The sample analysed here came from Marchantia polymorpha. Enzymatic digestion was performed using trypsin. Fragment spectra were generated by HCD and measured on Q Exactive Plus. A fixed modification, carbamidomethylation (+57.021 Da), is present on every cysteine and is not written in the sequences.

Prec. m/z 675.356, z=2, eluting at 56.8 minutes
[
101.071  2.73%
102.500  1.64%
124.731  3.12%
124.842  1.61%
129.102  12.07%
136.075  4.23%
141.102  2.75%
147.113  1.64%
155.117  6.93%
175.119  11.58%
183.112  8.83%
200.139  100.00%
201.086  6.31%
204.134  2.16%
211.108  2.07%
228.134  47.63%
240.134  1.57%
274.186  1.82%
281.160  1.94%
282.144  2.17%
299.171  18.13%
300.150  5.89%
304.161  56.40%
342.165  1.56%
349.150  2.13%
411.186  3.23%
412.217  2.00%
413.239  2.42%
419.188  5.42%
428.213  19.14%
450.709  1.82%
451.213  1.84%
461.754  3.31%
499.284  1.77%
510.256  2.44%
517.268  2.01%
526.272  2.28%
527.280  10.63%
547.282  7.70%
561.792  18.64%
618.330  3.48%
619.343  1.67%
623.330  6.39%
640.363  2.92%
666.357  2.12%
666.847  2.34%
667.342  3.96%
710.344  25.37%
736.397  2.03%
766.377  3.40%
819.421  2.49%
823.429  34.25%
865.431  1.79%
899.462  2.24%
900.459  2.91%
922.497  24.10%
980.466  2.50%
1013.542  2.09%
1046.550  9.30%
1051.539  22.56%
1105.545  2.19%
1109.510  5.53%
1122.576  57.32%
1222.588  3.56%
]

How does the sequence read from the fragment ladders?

Precursor: m/z 675.356; charge: 2+; neutral mass: 1348.697 Da.

The y ions, taken from the C-terminus, build up from water plus a proton (19.018):
y1 175.119: +156.101 = R
y2 304.161: +129.042 = E
y3 419.188: +115.027 = D
y4 547.282: +128.094 = K
y5 710.344: +163.062 = Y
y6 823.429: +113.085 = L/I
y7 922.497: +99.068 = V
y8 1051.539: +129.042 = E
y9 1122.576: +71.037 = A
Intact peptide (MH+) less the final y ion: 227.13 = possibly A + R, or L/I + N, or Q + V

In the b series, reading runs from the N-terminus and begins at a proton (1.007):
b2 228.134: +227.127 = possibly A + R, or L/I + N, or Q + V
b3 299.171: +71.037 = A
b4 428.213: +129.042 = E
b5 527.280: +99.067 = V
b6 640.363: +113.083 = L/I
b? 1046.550: +406.187 = unidentified residues
Final b -> MH+ less water: 285.14 = possibly E + R, or V + W

Putting the steps together: <227.127>AEVLYKDER. This is not a full sequence. Read L as L or I.

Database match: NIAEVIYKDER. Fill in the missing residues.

227.127: NI, 227.127 by calculation
Calculated mass 1348.699 Da; observed 1348.697 Da.

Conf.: 99%
Annotation:
136.075 immonium Y
175.119 y1
200.139 a2
201.086 int(AE)
211.108 b2-NH3
228.134 b2
281.160 b3-H2O
282.144 b3-NH3
299.171 b3
304.161 y2
411.186 b4-NH3
412.217 y6^2+
413.239 int(IAEV)
419.188 y3
428.213 b4
461.754 y7^2+
499.284 a5
510.256 b5-NH3
517.268 y8-H2O^2+
526.272 y8^2+
527.280 b5
547.282 y4
561.792 y9^2+
618.330 y10^2+
640.363 b6
666.847 precursor-NH3^2+
710.344 y5
823.429 y6
922.497 y7
1046.550 b9
1051.539 y8
1105.545 y9-NH3
1122.576 y9